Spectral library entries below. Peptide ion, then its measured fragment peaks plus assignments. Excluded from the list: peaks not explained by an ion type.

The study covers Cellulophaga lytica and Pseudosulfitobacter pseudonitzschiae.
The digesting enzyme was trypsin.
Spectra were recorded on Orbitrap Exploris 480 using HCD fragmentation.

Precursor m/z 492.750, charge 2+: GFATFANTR
Masse 120.081 Int. 4429 Imm-F
Masse 145.097 Int. 628 internal AT-28
Masse 155.081 Int. 116 internal AT-18
Masse 173.092 Int. 876 internal AT
Masse 175.119 Int. 569 y_1
Masse 177.102 Int. 10000 a_2
Masse 191.119 Int. 159 internal FA-28
Masse 205.097 Int. 5908 b_2
Masse 216.097 Int. 116 internal NT
Masse 219.112 Int. 246 internal FA
Masse 221.129 Int. 708 internal TF-28
Masse 231.113 Int. 518 internal TF-18
Masse 249.123 Int. 261 internal TF
Masse 258.126 Int. 127 b_3-18
Masse 259.141 Int. 256 y_2-17
Masse 276.135 Int. 1440 b_3
Masse 276.168 Int. 200 y_2
Masse 302.148 Int. 401 internal FAT-18
Masse 304.662 Int. 459 y_5^2+
Masse 320.160 Int. 178 internal FAT
Masse 346.180 Int. 114 y_6-18^2+
Masse 355.181 Int. 315 y_6^2+
Masse 359.172 Int. 638 b_4-18
Masse 373.184 Int. 327 y_3-17
Masse 377.182 Int. 513 b_4
Masse 381.698 Int. 1672 y_7-18^2+
Masse 390.210 Int. 1335 y_3
Masse 434.204 Int. 174 internal TFAN
Masse 443.236 Int. 131 y_4-18
Masse 444.221 Int. 276 y_4-17
Masse 455.234 Int. 363 y_8-18^2+
Masse 461.247 Int. 5806 y_4
Masse 483.744 Int. 995 p-18^2+
Masse 506.239 Int. 232 b_5-18
Masse 590.305 Int. 175 y_5-18
Masse 591.284 Int. 275 y_5-17
Masse 608.315 Int. 7554 y_5
Masse 691.350 Int. 321 y_6-18
Masse 709.363 Int. 8330 y_6
Masse 762.389 Int. 2134 y_7-18
Masse 780.401 Int. 8472 y_7
Probability correct: 0.99

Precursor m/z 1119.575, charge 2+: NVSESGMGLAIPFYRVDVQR
Masse 112.087 Int. 405 Imm-R-17
Masse 136.076 Int. 357 Imm-Y
Masse 175.119 Int. 2792 y_1
Masse 186.124 Int. 947 a_2
Masse 214.119 Int. 696 b_2
Masse 402.246 Int. 10000 y_3
Masse 500.249 Int. 351 y_4-17
Masse 517.270 Int. 796 y_4
Masse 616.344 Int. 509 y_5
Masse 682.370 Int. 351 y_11^2+
Masse 762.323 Int. 523 b_8
Masse 767.429 Int. 524 y_13^2+
Masse 861.470 Int. 695 y_15^2+
Masse 875.400 Int. 480 b_9
Masse 904.982 Int. 2640 y_16^2+
Masse 946.444 Int. 1031 b_10
Masse 1013.025 Int. 865 y_18^2+
Masse 1059.525 Int. 829 b_11
Masse 1110.585 Int. 2532 p-18^2+
Masse 1111.067 Int. 9543 p-17^2+
Masse 1162.600 Int. 4090 y_9-17
Masse 1179.616 Int. 1268 y_9
Masse 1275.701 Int. 836 y_10-17
Masse 1346.735 Int. 729 y_11-17
Masse 1347.733 Int. 747 y_11-17 iso1
Masse 1516.850 Int. 424 y_13-17
Masse 1836.897 Int. 1886 b_17
Masse 1837.891 Int. 2443 b_17 iso1
Probability correct: 0.99

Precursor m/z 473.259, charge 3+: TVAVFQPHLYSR
Masse 101.071 Int. 1348 Imm-Q
Masse 120.081 Int. 7153 Imm-F
Masse 136.076 Int. 338 Imm-Y
Masse 143.118 Int. 1920 internal VA-28
Masse 171.113 Int. 1320 internal VA
Masse 173.129 Int. 10000 a_2
Masse 201.123 Int. 2798 b_2
Masse 219.149 Int. 5605 internal VF-28
Masse 235.120 Int. 377 internal PH
Masse 247.144 Int. 2229 internal VF
Masse 272.161 Int. 436 b_3
Masse 276.133 Int. 1719 internal FQ
Masse 318.180 Int. 633 internal AVF
Masse 338.182 Int. 550 y_5^2+
Masse 386.709 Int. 2419 y_6^2+
Masse 425.213 Int. 565 y_3
Masse 441.730 Int. 925 y_7-18^2+
Masse 442.225 Int. 1031 y_7-17^2+
Masse 524.272 Int. 1254 y_8^2+
Masse 538.300 Int. 798 y_4
Masse 573.802 Int. 612 y_9^2+
Masse 574.306 Int. 790 y_9^2+ iso1
Masse 609.325 Int. 1349 y_10^2+
Masse 675.357 Int. 831 y_5
Masse 772.411 Int. 9995 y_6
Masse 900.466 Int. 974 y_7
Masse 1047.537 Int. 1713 y_8
Probability correct: 0.99

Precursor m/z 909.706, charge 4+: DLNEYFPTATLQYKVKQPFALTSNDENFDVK
Masse 120.081 Int. 1485 Imm-F
Masse 129.102 Int. 1778 y_1-18
Masse 130.087 Int. 782 y_1-17
Masse 136.076 Int. 3420 Imm-Y
Masse 147.113 Int. 1334 y_1
Masse 201.124 Int. 10000 a_2
Masse 216.097 Int. 1525 internal NE-28
Masse 226.082 Int. 1412 internal NE-18
Masse 229.118 Int. 3614 b_2
Masse 244.093 Int. 4679 internal NE
Masse 246.181 Int. 2356 y_2
Masse 283.143 Int. 1852 internal YF-28
Masse 293.115 Int. 944 internal EY
Masse 311.140 Int. 945 internal YF
Masse 343.160 Int. 2747 b_3
Masse 361.208 Int. 860 y_3
Masse 407.156 Int. 4204 internal NEY
Masse 444.210 Int. 968 a_4
Masse 455.179 Int. 893 b_4-17
Masse 472.204 Int. 3571 b_4
Masse 622.327 Int. 839 y_5
Masse 635.266 Int. 988 b_5
Masse 751.370 Int. 1141 y_6
Masse 798.883 Int. 1745 y_14^2+
Masse 854.405 Int. 823 y_15-17^2+
Masse 866.394 Int. 1148 y_7
Masse 952.164 Int. 5818 y_25^3+
Masse 980.444 Int. 1443 b_8
Masse 1001.190 Int. 2170 y_26^3+
Masse 1001.522 Int. 6299 y_26^3+ iso1
Masse 1055.543 Int. 883 y_27^3+
Masse 1067.459 Int. 3188 y_9
Masse 1122.093 Int. 784 y_19^2+
Masse 1168.516 Int. 4549 y_10
Masse 1186.106 Int. 937 y_20^2+
Masse 1281.597 Int. 1795 y_11
Masse 1293.164 Int. 1270 y_22^2+
Masse 1352.634 Int. 1580 y_12
Masse 1379.201 Int. 1309 y_24^2+
Masse 1427.743 Int. 3503 y_25^2+
Masse 1596.747 Int. 1519 y_14
Probability correct: 0.99

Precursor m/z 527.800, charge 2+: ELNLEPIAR
Masse 102.055 Int. 886 a_1
Masse 112.087 Int. 550 Imm-R-17
Masse 175.119 Int. 3031 y_1
Masse 215.139 Int. 3546 a_2
Masse 225.122 Int. 1319 b_2-18
Masse 243.134 Int. 1285 b_2
Masse 339.167 Int. 4490 b_3-18
Masse 357.177 Int. 1295 b_3
Masse 456.293 Int. 10000 y_4
Masse 585.335 Int. 4496 y_5
Masse 795.439 Int. 550 y_7-17
Masse 812.462 Int. 5598 y_7
Probability correct: 0.99

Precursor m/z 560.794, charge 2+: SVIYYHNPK
Masse 110.071 Int. 884 Imm-H
Masse 129.102 Int. 3654 y_1-18
Masse 136.076 Int. 1663 Imm-Y
Masse 147.113 Int. 1833 y_1
Masse 159.113 Int. 10000 a_2
Masse 187.108 Int. 5828 b_2
Masse 244.164 Int. 923 y_2
Masse 249.160 Int. 1365 internal IY-28
Masse 252.109 Int. 1467 internal HN
Masse 277.154 Int. 583 internal IY
Masse 300.190 Int. 1666 b_3
Masse 358.208 Int. 2260 y_3
Masse 411.198 Int. 1552 y_6^2+
Masse 415.171 Int. 1826 internal YHN
Masse 464.193 Int. 1043 internal YYH
Masse 467.743 Int. 3819 y_7^2+
Masse 495.268 Int. 2950 y_4
Masse 578.233 Int. 2180 internal YYHN
Masse 658.331 Int. 5193 y_5
Masse 821.395 Int. 9144 y_6
Masse 877.426 Int. 700 b_7
Masse 934.480 Int. 6050 y_7
Probability correct: 0.99